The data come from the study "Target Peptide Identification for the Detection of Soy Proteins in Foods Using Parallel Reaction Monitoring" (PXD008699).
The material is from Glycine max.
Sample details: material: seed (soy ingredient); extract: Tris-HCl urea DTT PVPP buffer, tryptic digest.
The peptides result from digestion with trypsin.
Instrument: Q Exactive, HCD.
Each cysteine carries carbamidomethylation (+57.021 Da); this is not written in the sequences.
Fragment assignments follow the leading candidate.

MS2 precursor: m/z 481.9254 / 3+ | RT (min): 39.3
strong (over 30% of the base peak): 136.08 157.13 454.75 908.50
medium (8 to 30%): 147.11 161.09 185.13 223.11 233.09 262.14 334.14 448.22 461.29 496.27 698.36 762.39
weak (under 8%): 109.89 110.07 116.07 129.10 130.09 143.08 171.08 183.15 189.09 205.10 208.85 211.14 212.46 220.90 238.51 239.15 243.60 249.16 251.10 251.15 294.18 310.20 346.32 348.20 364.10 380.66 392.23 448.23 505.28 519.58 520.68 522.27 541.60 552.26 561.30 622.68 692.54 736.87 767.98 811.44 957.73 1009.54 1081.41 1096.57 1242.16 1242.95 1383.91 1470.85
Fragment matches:
157.13  a2
136.08  imm. Y
454.75  y7^2
908.50  y7
185.13  b2
698.36  y5
233.09  int(YS-H2O)
448.22  y3
147.11  y1
496.27  y8-H2O^2
223.11  int(YS-CO)
461.29  int(PIHI)
161.09  int(ST-CO)
762.39  int(PIHIWD)
262.14  y2
505.28  y8^2
183.15  int(PI-CO)
251.10  int(YS)
348.20  int(PIH)
561.30  y4
251.15  int(IH)
1009.54  y8
130.09  y1-NH3
811.44  y6
129.10  y1-H2O
189.09  int(ST)
1096.57  y9
110.07  imm. H
171.08  int(ST-H2O)
552.26  int(HIWD)
211.14  int(PI)
Match: ALYSTPIHIWDK (confident)
Mods: none
Formula: C69H102N16O18
Theoretical neutral mass: 1442.7558 Da
Precursor mass error: -1.0 ppm
Share of listed intensity explained: 83%
Cleavages seen: 10 of 11
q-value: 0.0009
Organism: Glycine max